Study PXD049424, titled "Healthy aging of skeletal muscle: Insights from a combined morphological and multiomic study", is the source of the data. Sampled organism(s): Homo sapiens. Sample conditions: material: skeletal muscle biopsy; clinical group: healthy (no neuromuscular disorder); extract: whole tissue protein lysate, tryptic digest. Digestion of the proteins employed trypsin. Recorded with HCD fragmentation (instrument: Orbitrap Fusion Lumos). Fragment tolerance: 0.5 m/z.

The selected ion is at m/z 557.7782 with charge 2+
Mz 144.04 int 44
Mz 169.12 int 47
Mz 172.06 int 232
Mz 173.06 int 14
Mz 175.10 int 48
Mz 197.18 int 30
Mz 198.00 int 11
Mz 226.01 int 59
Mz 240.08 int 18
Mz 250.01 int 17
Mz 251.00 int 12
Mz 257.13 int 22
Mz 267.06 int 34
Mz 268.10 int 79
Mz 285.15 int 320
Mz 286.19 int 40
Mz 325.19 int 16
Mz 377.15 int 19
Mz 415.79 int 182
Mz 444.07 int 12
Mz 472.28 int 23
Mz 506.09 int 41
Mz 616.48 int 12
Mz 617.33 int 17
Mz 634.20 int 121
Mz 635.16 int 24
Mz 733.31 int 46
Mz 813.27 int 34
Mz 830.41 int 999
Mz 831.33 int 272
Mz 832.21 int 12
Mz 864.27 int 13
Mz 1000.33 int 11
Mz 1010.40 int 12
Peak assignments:
y1 +R	175.10
y3 +SD	377.15
y4 +E	506.09
y5 +Q	634.20
y6 +V	733.31
y7 +P	830.41
y7^2+	415.79
y8^2+ +L	472.28
b2 +NG	172.06
b3 +L	285.15
y7-17	813.27
b3-18	267.06
b3-17	268.10
a2	144.04
a3	257.13
y5 isotope	635.16
y7 isotope	831.33
Best match: NGLPVQESDR
Confidence in the match: 99%
Formula: C45H75N15O18; Bonds covered: 7 of 9; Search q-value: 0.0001; Measured neutral mass: 1113.542 Da